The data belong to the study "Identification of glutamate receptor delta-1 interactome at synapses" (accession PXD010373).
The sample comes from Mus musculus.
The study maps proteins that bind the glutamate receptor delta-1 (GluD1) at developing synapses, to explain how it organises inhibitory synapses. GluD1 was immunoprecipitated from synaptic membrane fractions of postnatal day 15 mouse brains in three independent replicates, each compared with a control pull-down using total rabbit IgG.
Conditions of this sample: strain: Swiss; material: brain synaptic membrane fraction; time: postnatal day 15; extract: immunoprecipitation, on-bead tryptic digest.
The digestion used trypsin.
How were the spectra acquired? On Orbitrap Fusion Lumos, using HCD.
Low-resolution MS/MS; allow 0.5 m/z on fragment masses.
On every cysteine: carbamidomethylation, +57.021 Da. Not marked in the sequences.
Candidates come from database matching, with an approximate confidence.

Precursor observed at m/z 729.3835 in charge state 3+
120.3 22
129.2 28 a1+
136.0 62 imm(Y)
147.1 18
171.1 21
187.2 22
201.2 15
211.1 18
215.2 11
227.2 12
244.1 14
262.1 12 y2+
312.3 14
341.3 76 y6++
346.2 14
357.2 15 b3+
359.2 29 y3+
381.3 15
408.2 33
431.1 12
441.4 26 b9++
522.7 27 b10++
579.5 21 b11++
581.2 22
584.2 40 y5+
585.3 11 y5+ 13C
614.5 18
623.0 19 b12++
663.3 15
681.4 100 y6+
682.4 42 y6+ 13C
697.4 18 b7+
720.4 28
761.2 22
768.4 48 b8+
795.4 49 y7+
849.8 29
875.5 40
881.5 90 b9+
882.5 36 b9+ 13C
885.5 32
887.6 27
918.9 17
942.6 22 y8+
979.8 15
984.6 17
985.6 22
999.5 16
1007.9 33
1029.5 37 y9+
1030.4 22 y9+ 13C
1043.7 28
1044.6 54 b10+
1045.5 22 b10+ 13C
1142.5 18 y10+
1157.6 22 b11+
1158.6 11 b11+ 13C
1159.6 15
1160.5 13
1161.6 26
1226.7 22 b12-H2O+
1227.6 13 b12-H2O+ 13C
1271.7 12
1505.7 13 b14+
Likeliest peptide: RSLPAGDALYLSFNPPQPSR
Match confidence: 0.99
Mods: none | Precursor error: +0.3 ppm | Cleavages seen: 12 of 19 | From protein: Rho guanine nucleotide exchange factor 2 (Arhgef2, Q60875) | Protein positions: 884-903 | Organism: Mus musculus | Order not shown by the fragments: R1-L3, P4-D7, P16-Q17, S19-R20